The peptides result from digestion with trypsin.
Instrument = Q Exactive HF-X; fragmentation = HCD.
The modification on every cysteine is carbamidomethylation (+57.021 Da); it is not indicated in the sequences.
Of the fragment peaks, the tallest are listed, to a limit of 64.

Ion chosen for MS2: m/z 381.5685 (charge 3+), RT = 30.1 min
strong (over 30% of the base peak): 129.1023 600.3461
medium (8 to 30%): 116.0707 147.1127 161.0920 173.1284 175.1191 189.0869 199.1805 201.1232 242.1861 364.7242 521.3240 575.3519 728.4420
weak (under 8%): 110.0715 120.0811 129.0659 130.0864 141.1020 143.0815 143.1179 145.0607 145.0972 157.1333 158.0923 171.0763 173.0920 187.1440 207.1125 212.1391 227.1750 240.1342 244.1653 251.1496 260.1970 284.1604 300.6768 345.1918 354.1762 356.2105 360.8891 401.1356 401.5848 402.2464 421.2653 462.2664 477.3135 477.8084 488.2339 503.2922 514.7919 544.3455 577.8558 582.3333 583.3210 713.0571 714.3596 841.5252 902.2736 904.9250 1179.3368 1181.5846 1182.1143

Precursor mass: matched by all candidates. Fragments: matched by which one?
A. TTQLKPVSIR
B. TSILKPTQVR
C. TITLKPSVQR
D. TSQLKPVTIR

The answer is B. Count of matched b and y ions: 2 for A, 12 for B, 3 for C and 4 for D.

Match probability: 99%
Labelled peaks:
175.1191,y1
402.2464,y3
503.2922,y4
600.3461,y5
300.6768,y5++
728.4420,y6
364.7242,y6++
841.5252,y7
421.2653,y7++
477.8084,y8++
521.3240,y9++
189.0869,b2
158.0923,y1-NH3
582.3333,y5-H2O
583.3210,y5-NH3
356.2105,y6-NH3++
171.0763,b2-H2O
284.1604,b3-H2O
161.0920,a2
173.1284,internal SI-CO
199.1805,internal IL-CO
201.1232,internal SI
227.1750,internal IL
242.1861,internal LK